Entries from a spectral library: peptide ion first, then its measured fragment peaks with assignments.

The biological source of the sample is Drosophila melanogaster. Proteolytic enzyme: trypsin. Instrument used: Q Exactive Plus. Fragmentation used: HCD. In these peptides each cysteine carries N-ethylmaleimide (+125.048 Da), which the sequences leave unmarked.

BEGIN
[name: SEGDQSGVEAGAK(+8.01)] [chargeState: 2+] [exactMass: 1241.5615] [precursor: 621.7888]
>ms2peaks
> m/z 1026.495 I 97 y11
> m/z 1026.391 I 7
> m/z 1008.485 I 8 y11-H2O
> m/z 969.477 I 24 y10
> m/z 872.389 I 19
> m/z 854.449 I 28 y9
> m/z 837.420 I 23 y9-NH3
> m/z 747.826 I 8
> m/z 729.304 I 6
> m/z 726.388 I 93 y8
> m/z 639.355 I 54 y7
> m/z 624.310 I 13
> m/z 615.947 I 7
> m/z 612.783 I 14 parent-H2O(2+)
> m/z 604.315 I 7
> m/z 604.270 I 13
> m/z 603.285 I 6
> m/z 591.287 I 11
> m/z 588.726 I 7
> m/z 582.333 I 8 y6
> m/z 581.763 I 10
> m/z 581.280 I 8
> m/z 578.274 I 21 y12(2+)
> m/z 558.325 I 95
> m/z 517.188 I 11 b5
> m/z 499.180 I 8 b5-H2O
> m/z 483.266 I 31 y5
> m/z 482.154 I 7
> m/z 476.219 I 6
> m/z 438.245 I 8
> m/z 418.721 I 9 y9-H2O(2+)
> m/z 406.157 I 7
> m/z 389.130 I 27 b4
> m/z 388.145 I 7 int GDQS
> m/z 376.221 I 6
> m/z 371.120 I 7 b4-H2O
> m/z 354.223 I 29 y4
> m/z 302.098 I 12 int EGD
> m/z 301.115 I 18 int GDQ
> m/z 283.187 I 22 y3
> m/z 274.104 I 22 b3
> m/z 247.112 I 8
> m/z 244.093 I 7 int DQ
> m/z 226.165 I 9 y2
> m/z 217.082 I 99 b2
> m/z 199.071 I 8 b2-H2O
> m/z 189.087 I 100 a2
> m/z 187.071 I 9 int EG
> m/z 175.119 I 11
> m/z 173.056 I 10 int GD
> m/z 171.077 I 15
> m/z 155.127 I 16 y1
> m/z 154.050 I 8
> m/z 147.113 I 8
> m/z 137.117 I 17 y1-H2O
> m/z 129.102 I 16
> m/z 126.055 I 10
> m/z 110.072 I 7
> m/z 102.055 I 6 imm E
> m/z 101.071 I 13 imm Q
> m/z 97.241 I 24
> m/z 97.238 I 11
> m/z 90.095 I 8
> m/z 86.097 I 19
END
Estimated confidence: 99%

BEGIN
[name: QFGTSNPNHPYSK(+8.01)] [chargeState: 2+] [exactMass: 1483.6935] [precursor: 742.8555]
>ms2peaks
> m/z 1226.522 I 3 b11-NH3
> m/z 1209.575 I 28 y11
> m/z 1152.552 I 5 y10
> m/z 1051.507 I 15 y9
> m/z 983.433 I 6 b9
> m/z 974.979 I 4
> m/z 966.406 I 10 b9-NH3
> m/z 965.412 I 7
> m/z 964.472 I 11 y8
> m/z 938.417 I 5
> m/z 925.531 I 4
> m/z 880.938 I 4
> m/z 850.431 I 43 y7
> m/z 849.431 I 3
> m/z 832.420 I 3 y7-H2O
> m/z 736.021 I 3
> m/z 734.345 I 100 parent-NH3(2+)
> m/z 733.850 I 80 parent-H2O(2+)
> m/z 733.360 I 4
> m/z 732.813 I 7
> m/z 725.337 I 18
> m/z 724.843 I 15
> m/z 716.337 I 5
> m/z 715.282 I 4
> m/z 712.387 I 4
> m/z 696.004 I 4
> m/z 678.827 I 5 y12(2+)
> m/z 675.263 I 5
> m/z 639.333 I 5 y5
> m/z 617.268 I 7 b6-H2O
> m/z 605.291 I 7 y11(2+)
> m/z 600.239 I 5
> m/z 502.276 I 52 y4
> m/z 501.274 I 4
> m/z 489.241 I 3
> m/z 486.199 I 5
> m/z 484.266 I 4 y4-H2O
> m/z 468.188 I 5
> m/z 417.177 I 16 b4-NH3
> m/z 415.037 I 3
> m/z 405.223 I 5 y3
> m/z 399.166 I 6
> m/z 389.182 I 6
> m/z 385.256 I 13
> m/z 359.029 I 3
> m/z 333.156 I 4 b3
> m/z 316.129 I 3 b3-NH3
> m/z 299.062 I 12
> m/z 276.135 I 10 b2
> m/z 275.125 I 8
> m/z 259.109 I 5 b2-NH3
> m/z 258.124 I 5 b2-H2O
> m/z 258.098 I 3
> m/z 248.140 I 20 a2
> m/z 242.159 I 13 y2
> m/z 231.113 I 13
> m/z 230.129 I 4
> m/z 185.127 I 6
> m/z 175.119 I 4
> m/z 155.127 I 6 y1
> m/z 137.117 I 4 y1-H2O
> m/z 131.082 I 8
> m/z 120.081 I 3 imm F
> m/z 110.072 I 9 imm H
END
Estimated confidence: 99%

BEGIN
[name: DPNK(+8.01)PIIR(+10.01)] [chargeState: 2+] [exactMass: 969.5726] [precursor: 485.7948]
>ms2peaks
> m/z 855.384 I 6
> m/z 838.360 I 2
> m/z 829.370 I 2
> m/z 772.347 I 9
> m/z 758.501 I 10 y6
> m/z 755.321 I 2
> m/z 658.304 I 10
> m/z 644.458 I 12 y5
> m/z 628.342 I 9
> m/z 595.788 I 2
> m/z 557.257 I 7
> m/z 508.349 I 53 y4
> m/z 507.347 I 3
> m/z 478.271 I 3
> m/z 477.282 I 12 parent-NH3(2+)
> m/z 476.788 I 8 parent-H2O(2+)
> m/z 476.225 I 4
> m/z 475.734 I 2
> m/z 468.275 I 3
> m/z 463.240 I 2 b4
> m/z 446.213 I 4 b4-NH3
> m/z 442.229 I 7
> m/z 428.281 I 100 y7(2+)
> m/z 428.201 I 3
> m/z 427.780 I 7
> m/z 419.767 I 8 y7-NH3(2+)
> m/z 419.683 I 7
> m/z 419.191 I 4
> m/z 410.762 I 2
> m/z 379.754 I 10 y6(2+)
> m/z 371.241 I 2 y6-NH3(2+)
> m/z 371.191 I 2
> m/z 348.213 I 5 int PNK(+8.01)
> m/z 345.214 I 8
> m/z 331.186 I 4
> m/z 327.130 I 3 b3
> m/z 322.733 I 4 y5(2+)
> m/z 311.172 I 4
> m/z 310.103 I 2 b3-NH3
> m/z 309.120 I 3 b3-H2O
> m/z 251.160 I 6 int NK(+8.01)
> m/z 242.149 I 8
> m/z 234.133 I 5
> m/z 217.106 I 2
> m/z 213.087 I 6 b2
> m/z 212.103 I 10 int PN
> m/z 198.088 I 4
> m/z 197.129 I 17
> m/z 195.076 I 2 b2-H2O
> m/z 185.128 I 10 y1
> m/z 185.093 I 7 a2
> m/z 175.119 I 2
> m/z 169.134 I 9
> m/z 147.113 I 5
> m/z 137.117 I 9
> m/z 129.103 I 4
> m/z 112.113 I 5
> m/z 110.072 I 4
> m/z 101.071 I 2
> m/z 97.241 I 2
> m/z 87.056 I 9 imm N
> m/z 86.097 I 25 imm L/I
> m/z 72.082 I 3
> m/z 70.066 I 17 imm P
END
Estimated confidence: 99%

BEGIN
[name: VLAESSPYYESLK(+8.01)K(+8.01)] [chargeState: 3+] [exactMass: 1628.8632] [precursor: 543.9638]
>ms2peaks
> m/z 1217.640 I 25 y10
> m/z 1130.606 I 11 y9
> m/z 1043.576 I 57 y8
> m/z 946.522 I 9 y7
> m/z 904.384 I 86
> m/z 895.464 I 9
> m/z 845.448 I 9
> m/z 813.434 I 27
> m/z 783.460 I 16 y6
> m/z 765.906 I 14 y13(2+)
> m/z 758.417 I 15
> m/z 726.402 I 13
> m/z 709.363 I 57 y12(2+)
> m/z 700.358 I 8 y12-H2O(2+)
> m/z 691.352 I 8
> m/z 676.327 I 31
> m/z 673.845 I 14 y11(2+)
> m/z 664.840 I 14 y11-H2O(2+)
> m/z 655.367 I 14
> m/z 636.241 I 8
> m/z 620.396 I 8 y5
> m/z 609.323 I 18 y10(2+)
> m/z 589.791 I 19
> m/z 577.258 I 52
> m/z 565.808 I 15 y9(2+)
> m/z 537.640 I 7
> m/z 526.324 I 13
> m/z 522.292 I 40 y8(2+)
> m/z 512.310 I 39
> m/z 491.353 I 9 y4
> m/z 476.210 I 13
> m/z 470.778 I 7
> m/z 452.695 I 12
> m/z 413.187 I 15
> m/z 379.712 I 13
> m/z 361.183 I 19
> m/z 357.141 I 13
> m/z 314.171 I 8 int LAE
> m/z 300.138 I 25
> m/z 288.120 I 9 int AES
> m/z 284.197 I 9 b3
> m/z 270.109 I 9 int AES-H2O
> m/z 213.160 I 40 b2
> m/z 209.092 I 13
> m/z 201.124 I 14
> m/z 201.087 I 41
> m/z 201.070 I 31
> m/z 190.053 I 8
> m/z 187.108 I 12
> m/z 185.165 I 100 a2
> m/z 185.129 I 45
> m/z 175.119 I 12
> m/z 173.129 I 26
> m/z 173.092 I 26
> m/z 157.134 I 78
> m/z 155.127 I 15 y1
> m/z 147.113 I 10
> m/z 137.117 I 29 y1-H2O
> m/z 137.104 I 7
> m/z 136.076 I 33 imm Y
> m/z 129.103 I 22
> m/z 129.066 I 8
> m/z 128.107 I 10
> m/z 120.081 I 15
END
Estimated confidence: 99%

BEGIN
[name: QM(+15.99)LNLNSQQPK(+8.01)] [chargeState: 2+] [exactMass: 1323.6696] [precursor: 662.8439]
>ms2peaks
> m/z 1080.574 I 9
> m/z 1056.489 I 7 b9-NH3
> m/z 1049.584 I 29 y9
> m/z 982.513 I 6
> m/z 978.428 I 10
> m/z 936.499 I 28 y8
> m/z 888.408 I 25
> m/z 877.384 I 11
> m/z 822.456 I 20 y7
> m/z 762.353 I 10
> m/z 709.372 I 33 y6
> m/z 691.314 I 11
> m/z 683.432 I 9
> m/z 653.838 I 100 parent-H2O(2+)
> m/z 645.326 I 11
> m/z 644.359 I 10
> m/z 621.839 I 39
> m/z 618.322 I 22
> m/z 617.269 I 7
> m/z 599.287 I 17 b5-NH3
> m/z 595.331 I 20 y5
> m/z 562.273 I 14
> m/z 550.206 I 8
> m/z 548.782 I 6
> m/z 540.787 I 27
> m/z 531.787 I 6
> m/z 516.250 I 9
> m/z 486.203 I 11 b4-NH3
> m/z 444.708 I 9
> m/z 380.239 I 6 y3
> m/z 372.159 I 10 b3-NH3
> m/z 344.165 I 6
> m/z 341.219 I 10 int LNL
> m/z 328.114 I 7
> m/z 301.151 I 8
> m/z 287.135 I 7
> m/z 276.102 I 16 b2
> m/z 274.188 I 7
> m/z 259.075 I 46 b2-NH3
> m/z 252.180 I 59 y2
> m/z 243.044 I 6
> m/z 234.169 I 7 y2-H2O
> m/z 229.119 I 8
> m/z 228.134 I 18 int LN
> m/z 219.149 I 9
> m/z 218.150 I 7
> m/z 217.083 I 7
> m/z 202.083 I 12 int NS
> m/z 200.140 I 10 int LN-CO
> m/z 199.072 I 11
> m/z 195.077 I 24
> m/z 185.128 I 6
> m/z 175.119 I 23
> m/z 167.082 I 10
> m/z 155.127 I 10 y1
> m/z 147.113 I 14
> m/z 137.117 I 14 y1-H2O
> m/z 136.076 I 6
> m/z 129.103 I 21
> m/z 120.081 I 10
> m/z 110.072 I 12
> m/z 102.056 I 13
> m/z 101.072 I 15 a1
> m/z 97.241 I 6
END
Estimated confidence: 99%